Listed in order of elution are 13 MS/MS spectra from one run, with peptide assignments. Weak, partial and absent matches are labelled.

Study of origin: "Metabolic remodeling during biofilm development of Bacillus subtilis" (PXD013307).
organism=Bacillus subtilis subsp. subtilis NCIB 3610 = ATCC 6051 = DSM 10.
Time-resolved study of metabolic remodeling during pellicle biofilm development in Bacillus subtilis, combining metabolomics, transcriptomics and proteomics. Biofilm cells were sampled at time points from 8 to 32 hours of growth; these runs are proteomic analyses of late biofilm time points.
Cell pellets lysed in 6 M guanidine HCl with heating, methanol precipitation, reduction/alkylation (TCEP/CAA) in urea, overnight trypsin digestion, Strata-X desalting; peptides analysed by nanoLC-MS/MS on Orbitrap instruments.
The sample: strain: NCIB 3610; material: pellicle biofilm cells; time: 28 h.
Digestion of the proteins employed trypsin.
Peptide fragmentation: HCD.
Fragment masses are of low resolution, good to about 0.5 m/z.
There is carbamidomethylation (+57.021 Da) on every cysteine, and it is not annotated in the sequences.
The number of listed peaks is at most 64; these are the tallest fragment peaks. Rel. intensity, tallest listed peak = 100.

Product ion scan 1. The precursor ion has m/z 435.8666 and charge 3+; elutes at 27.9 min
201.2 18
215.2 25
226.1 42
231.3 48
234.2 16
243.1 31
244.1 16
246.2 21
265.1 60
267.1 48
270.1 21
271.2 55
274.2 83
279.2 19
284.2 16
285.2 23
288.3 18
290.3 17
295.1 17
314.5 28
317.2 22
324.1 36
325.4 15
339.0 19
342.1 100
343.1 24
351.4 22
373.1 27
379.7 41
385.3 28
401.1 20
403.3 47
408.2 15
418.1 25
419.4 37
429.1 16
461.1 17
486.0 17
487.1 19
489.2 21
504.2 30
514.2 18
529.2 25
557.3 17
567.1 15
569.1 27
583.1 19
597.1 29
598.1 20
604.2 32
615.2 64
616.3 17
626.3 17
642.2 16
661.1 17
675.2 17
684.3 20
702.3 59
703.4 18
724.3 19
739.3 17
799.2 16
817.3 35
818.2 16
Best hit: GHFFDS[Dehydrated]ETEVR
Estimated confidence: speculative, 35%
Also possible: GHFFDSE[Dehydrated]TEVR (speculative, 30%); GHFFDSET[Dehydrated]EVR (speculative, 15%); GHFFDSETE[Dehydrated]VR (speculative, 5%)
The doubt is over which residue is modified.
Explained peaks under the best match: y2 (274.2) | y5++ (317.2) | b3-H2O (324.1) | b3 (342.1) | y3 (403.3) | b4 (489.2) | y4 (504.2) | b5 (604.2) | y6 (702.3) | y6 13C (703.4) | y7 (817.3) | y7 13C (818.2)

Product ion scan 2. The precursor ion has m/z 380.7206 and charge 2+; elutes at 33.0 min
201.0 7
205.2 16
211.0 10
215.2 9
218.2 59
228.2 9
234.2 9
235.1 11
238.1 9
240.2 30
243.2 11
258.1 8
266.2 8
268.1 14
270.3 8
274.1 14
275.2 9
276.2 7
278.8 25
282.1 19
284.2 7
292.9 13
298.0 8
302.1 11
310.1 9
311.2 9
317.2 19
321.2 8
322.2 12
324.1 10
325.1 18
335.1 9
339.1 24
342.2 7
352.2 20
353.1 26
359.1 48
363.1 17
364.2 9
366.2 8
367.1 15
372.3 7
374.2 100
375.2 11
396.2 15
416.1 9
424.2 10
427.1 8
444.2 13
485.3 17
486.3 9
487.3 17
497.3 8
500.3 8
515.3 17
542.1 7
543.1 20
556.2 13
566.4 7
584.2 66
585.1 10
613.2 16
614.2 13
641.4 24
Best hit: GFS[Dehydrated]LGVAK
Estimated confidence: good, 90%
Explained peaks: y2-NH3 (201.0) | b2 (205.2) | y2 (218.2) | b3 (274.1) | y3 (317.2) | y4 (374.2) | y4 13C (375.2) | b5 (444.2) | y5 (487.3) | b6 (543.1) | y6 (556.2)

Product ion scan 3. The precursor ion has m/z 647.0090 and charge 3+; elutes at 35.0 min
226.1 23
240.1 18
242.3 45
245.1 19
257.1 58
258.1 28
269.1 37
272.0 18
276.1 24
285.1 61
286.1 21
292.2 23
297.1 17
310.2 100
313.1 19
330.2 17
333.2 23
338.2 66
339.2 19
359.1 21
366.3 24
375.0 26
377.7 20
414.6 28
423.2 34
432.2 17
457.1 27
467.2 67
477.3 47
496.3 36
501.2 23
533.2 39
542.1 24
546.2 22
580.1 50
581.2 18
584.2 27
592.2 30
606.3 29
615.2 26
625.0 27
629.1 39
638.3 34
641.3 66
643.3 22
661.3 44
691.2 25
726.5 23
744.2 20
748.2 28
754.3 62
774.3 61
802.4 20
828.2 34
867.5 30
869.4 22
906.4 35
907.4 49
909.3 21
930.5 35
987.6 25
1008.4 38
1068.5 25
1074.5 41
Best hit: MK[Butyryl]HLPAQDEQVFNAIK
Estimated confidence: fair, 75%
Explained peaks: y2-H2O (242.3) | b2-NH3 or y3-H2O (313.1) | b2 (330.2) | b6++ (375.0) | b3 (467.2) | b8++ (496.3) | b4 (580.1) | b4 13C (581.2) | y5 (592.2) | b10++ (625.0) | parent-H2O+++ (641.3) | y6 (691.2) | b12++ or b6 (748.2) | y7-NH3 (802.4)

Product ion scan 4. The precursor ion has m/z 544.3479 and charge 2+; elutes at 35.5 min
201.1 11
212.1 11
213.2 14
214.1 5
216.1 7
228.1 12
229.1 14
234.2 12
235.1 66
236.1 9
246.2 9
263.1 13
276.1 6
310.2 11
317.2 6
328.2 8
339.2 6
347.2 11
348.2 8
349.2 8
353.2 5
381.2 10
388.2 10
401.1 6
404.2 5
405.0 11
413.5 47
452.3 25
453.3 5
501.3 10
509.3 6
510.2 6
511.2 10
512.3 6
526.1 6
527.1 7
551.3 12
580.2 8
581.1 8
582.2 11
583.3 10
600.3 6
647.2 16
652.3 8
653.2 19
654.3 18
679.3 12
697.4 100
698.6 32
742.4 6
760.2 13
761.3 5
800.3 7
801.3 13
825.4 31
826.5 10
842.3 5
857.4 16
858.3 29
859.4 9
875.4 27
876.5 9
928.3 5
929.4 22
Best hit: YVKPVLAAVK
Estimated confidence: firm, 99%
Explained peaks: y2-H2O (228.1) | y2-NH3 (229.1) | a2 (235.1) | y2 (246.2) | b2 (263.1) | y3 (317.2) | y4 (388.2) | y8++ (413.5) | y5 (501.3) | y6 (600.3) | y7 (697.4) | y8 (825.4) | y8 13C (826.5) | b8 (842.3)

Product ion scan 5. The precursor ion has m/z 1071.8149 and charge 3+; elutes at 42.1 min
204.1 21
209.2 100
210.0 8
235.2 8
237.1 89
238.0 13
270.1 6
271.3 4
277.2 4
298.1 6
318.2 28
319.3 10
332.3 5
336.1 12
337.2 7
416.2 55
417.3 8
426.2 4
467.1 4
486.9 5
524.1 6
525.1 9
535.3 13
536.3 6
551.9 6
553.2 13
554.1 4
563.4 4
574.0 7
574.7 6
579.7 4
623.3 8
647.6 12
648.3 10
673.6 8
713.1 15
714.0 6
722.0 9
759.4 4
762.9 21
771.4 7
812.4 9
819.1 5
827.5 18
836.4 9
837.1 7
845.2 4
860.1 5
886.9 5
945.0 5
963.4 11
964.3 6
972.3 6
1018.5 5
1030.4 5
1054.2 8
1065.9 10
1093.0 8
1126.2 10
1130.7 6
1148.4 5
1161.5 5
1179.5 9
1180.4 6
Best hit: no confident match

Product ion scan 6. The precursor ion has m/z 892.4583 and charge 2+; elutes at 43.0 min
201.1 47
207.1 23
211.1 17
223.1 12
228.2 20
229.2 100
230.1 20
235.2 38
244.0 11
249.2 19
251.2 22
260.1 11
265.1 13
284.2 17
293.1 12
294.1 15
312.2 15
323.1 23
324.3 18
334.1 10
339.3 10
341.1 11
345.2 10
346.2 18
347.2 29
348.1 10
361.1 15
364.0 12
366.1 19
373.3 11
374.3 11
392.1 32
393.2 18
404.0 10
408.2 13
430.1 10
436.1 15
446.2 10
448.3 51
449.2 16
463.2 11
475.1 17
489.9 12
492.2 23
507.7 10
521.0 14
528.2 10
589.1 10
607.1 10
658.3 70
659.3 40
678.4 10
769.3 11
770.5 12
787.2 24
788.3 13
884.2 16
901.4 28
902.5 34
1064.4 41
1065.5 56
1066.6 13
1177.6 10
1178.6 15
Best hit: VQ[Deamidated]YAGSLYNEPITSLK
Estimated confidence: good, 95%
Explained peaks: a2 (201.1) | b2-H2O (211.1) | b2 (229.2) | y2 (260.1) | y3 (347.2) | a3 (364.0) | b3 (392.1) | y4-H2O (430.1) | b4-NH3 (446.2) | y4 (448.3) | y4 13C (449.2) | b4 (463.2) | a5 (492.2) | b6-H2O or y10++ (589.1) | b6 (607.1) | y6 (658.3) | y7-H2O or y14-H2O++ (769.3) | y7 (787.2) | y7 13C (788.3) | y8 (901.4) | y9 (1064.4) | y10 (1177.6)

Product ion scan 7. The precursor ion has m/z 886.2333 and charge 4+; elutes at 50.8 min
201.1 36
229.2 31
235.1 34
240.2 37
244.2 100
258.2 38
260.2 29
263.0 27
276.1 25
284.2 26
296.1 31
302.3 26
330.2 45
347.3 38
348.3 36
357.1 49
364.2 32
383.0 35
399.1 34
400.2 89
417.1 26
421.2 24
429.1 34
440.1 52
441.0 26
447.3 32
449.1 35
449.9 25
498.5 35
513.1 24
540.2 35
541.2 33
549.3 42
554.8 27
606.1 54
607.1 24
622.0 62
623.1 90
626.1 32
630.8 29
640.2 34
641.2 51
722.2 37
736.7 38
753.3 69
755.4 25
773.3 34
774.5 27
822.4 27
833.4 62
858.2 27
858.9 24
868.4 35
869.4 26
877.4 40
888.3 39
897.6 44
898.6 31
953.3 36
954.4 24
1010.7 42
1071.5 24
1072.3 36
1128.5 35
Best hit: GNIDIGILHPPLQHTALHIETAQSSPCVLALPK with an M+1 precursor
Estimated confidence: good, 90%
Explained peaks: y2 (244.2) | y3 (357.1) | b4 (400.2) | b5 (513.1) | y8 (897.6) | y8 13C (898.6) | y10 (1071.5)

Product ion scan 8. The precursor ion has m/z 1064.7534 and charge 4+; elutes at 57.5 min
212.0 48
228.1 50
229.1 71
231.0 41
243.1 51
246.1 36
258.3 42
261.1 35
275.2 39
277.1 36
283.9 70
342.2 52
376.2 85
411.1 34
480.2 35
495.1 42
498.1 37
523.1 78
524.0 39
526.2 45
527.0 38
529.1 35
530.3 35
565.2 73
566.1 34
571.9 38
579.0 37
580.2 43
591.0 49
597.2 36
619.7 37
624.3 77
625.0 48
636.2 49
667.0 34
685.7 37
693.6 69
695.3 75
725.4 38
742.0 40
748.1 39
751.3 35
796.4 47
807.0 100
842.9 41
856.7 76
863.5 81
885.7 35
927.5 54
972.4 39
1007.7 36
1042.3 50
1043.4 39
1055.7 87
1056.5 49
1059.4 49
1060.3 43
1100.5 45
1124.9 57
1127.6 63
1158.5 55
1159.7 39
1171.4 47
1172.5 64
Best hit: IESQCGRLDVLINNIPGGAPDTFDNCNIEDMTATFTQK with an M+1 precursor
Estimated confidence: fair, 80%
Explained peaks: b2 (243.1) | y2 (275.2) | y3 (376.2) | y4 (523.1) | y5 (624.3) | y6 (695.3) | y7 (796.4) | b14++ (807.0) | b15++ (863.5) | y8 (927.5) | y9 (1042.3) | y9 13C (1043.4) | b9 (1059.4) | y19++ (1124.9) | b10 (1158.5) | b10 13C (1159.7) | y10 (1171.4)

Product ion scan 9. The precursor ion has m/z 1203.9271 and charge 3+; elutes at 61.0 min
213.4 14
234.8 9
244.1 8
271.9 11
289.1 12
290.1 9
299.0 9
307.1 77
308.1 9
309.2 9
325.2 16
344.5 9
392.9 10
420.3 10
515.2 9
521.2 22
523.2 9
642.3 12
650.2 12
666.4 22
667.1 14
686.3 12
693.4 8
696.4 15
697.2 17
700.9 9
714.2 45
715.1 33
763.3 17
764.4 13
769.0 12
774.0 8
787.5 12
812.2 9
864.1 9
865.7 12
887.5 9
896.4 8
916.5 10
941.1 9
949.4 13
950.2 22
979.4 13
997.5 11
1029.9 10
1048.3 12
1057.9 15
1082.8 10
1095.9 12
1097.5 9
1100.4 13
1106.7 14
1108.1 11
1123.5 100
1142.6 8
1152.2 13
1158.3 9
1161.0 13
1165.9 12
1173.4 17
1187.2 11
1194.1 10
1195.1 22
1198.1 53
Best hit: KYNGGGHPLASGASIYSWDEADRILADLETLCK with an M+2 precursor
Estimated confidence: good, 90%
Explained peaks: y2-H2O or b6++ (289.1) | y2 (307.1) | y3 (420.3) | y4 (521.2) | y5 (650.2) | y11++ (666.4) | a7 (686.3) | b7-NH3 (697.2) | b7 (714.2) | y6 (763.3) | b16++ (787.5) | a9 (896.4) | y8 (949.4)

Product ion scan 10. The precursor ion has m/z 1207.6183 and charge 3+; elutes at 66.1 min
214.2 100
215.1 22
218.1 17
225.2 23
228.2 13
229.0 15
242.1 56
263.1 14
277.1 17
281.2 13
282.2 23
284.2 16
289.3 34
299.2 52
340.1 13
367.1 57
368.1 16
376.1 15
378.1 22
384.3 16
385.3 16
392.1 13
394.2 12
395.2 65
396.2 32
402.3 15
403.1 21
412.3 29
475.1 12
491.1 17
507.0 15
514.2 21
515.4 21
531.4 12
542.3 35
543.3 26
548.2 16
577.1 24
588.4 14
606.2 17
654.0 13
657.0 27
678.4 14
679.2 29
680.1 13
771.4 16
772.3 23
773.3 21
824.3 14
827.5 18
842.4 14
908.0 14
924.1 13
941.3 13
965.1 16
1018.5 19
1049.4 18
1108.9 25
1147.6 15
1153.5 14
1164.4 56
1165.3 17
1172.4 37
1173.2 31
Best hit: QIGLFDDFEVIQTADDVEEVKPN[Deamidated]PELYLLAAK
Estimated confidence: tentative, 40%
Also possible: QIGLFDDFEVIQTADDVEEVKPNPELYLLAAK with an M+1 precursor (speculative, 10%)
The extra dalton could be deamidation or an isotope peak.
Explained peaks under the best match: a2 (214.2) | y2 (218.1) | b2-NH3 (225.2) | b2 (242.1) | b3-H2O (281.2) | y3 (289.3) | b3 (299.2) | y4-H2O or a4 (384.3) | b7++ or b4-NH3 (395.2) | y4 (402.3) | b4 (412.3) | y5 (515.4) | b5-NH3 (542.3) | y6 (678.4) | b7-H2O (771.4) | b7-NH3 (772.3) | y17++ (965.1) | b18++ (1018.5) | y21++ (1172.4)

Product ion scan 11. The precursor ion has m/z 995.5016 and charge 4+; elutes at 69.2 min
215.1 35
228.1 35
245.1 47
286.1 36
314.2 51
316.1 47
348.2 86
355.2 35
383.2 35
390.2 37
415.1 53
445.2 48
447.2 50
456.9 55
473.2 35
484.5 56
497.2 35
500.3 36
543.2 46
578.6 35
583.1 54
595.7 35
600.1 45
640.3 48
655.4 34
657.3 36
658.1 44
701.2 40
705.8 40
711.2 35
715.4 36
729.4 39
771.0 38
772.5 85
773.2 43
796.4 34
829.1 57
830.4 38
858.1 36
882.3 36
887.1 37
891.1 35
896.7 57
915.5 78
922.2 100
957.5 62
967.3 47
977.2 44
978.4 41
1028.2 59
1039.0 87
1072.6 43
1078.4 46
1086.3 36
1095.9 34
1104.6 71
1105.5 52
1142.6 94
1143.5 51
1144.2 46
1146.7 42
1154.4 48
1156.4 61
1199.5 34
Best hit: TALESVQGEIGAASLDEVMYAWLYTHPAGIM[Oxidation]PIVGSGK with an M+1 precursor
Estimated confidence: good, 90%
Explained peaks: b3 (286.1) | y4 (348.2) | b4 (415.1) | y5 (447.2) | y7 (657.3) | b7 (729.4) | y19++ (1039.0) | y20++ (1104.6) | y12 (1142.6) | y12 13C (1143.5) | y21++ (1154.4) | b12 (1156.4)

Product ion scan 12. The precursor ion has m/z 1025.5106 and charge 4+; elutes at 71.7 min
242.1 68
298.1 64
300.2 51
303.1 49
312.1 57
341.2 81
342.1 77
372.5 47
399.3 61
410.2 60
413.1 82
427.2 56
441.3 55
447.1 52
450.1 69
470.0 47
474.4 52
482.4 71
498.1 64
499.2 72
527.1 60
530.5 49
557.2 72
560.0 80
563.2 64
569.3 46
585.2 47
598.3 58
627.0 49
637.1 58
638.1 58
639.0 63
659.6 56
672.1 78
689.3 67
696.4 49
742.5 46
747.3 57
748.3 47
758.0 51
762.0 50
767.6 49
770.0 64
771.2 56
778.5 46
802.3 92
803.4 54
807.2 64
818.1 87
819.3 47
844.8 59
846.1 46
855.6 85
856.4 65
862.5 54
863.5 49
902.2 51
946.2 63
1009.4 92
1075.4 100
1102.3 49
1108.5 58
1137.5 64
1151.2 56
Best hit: VALYNQNGSTAGDIELNASVFGIEPNESVVFDAILM[Oxidation]QR with an M+1 precursor
Estimated confidence: fair, 65%
Also possible: VALYNQN[Deamidated]GSTAGDIELNASVFGIEPNESVVFDAILM[Oxidation]QR (speculative, 15%)
The extra dalton could be deamidation or an isotope peak.
Explained peaks under the best match: y2 (303.1) | b4 (447.1) | y3 (450.1) | y4 (563.2) | b6 (689.3) | y6 (747.3) | y7 (862.5) | y8 (1009.4) | y9 (1108.5)

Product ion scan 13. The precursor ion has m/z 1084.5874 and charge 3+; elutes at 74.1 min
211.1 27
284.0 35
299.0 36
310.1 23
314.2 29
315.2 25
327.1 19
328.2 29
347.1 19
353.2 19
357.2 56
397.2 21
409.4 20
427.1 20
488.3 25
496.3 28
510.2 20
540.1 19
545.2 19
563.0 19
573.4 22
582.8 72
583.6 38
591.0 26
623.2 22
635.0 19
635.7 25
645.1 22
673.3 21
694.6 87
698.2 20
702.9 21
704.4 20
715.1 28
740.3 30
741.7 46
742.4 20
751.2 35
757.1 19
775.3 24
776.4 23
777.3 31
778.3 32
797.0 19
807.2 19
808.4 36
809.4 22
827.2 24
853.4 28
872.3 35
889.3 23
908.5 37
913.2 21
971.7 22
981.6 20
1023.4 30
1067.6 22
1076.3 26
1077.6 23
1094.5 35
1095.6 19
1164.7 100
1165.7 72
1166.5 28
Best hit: VPDDLSIIGFDNTILAEMAAPPLTTVAQPIK with an M+1 precursor
Estimated confidence: good, 85%
Explained peaks: a3 (284.0) | y6++ (328.2) | y3 (357.2) | b4 (427.1) | b5 (540.1) | y11++ (582.8) | b7 (740.3) | b8 (853.4) | y10 (1067.6) | y11 (1164.7) | y11 13C (1165.7)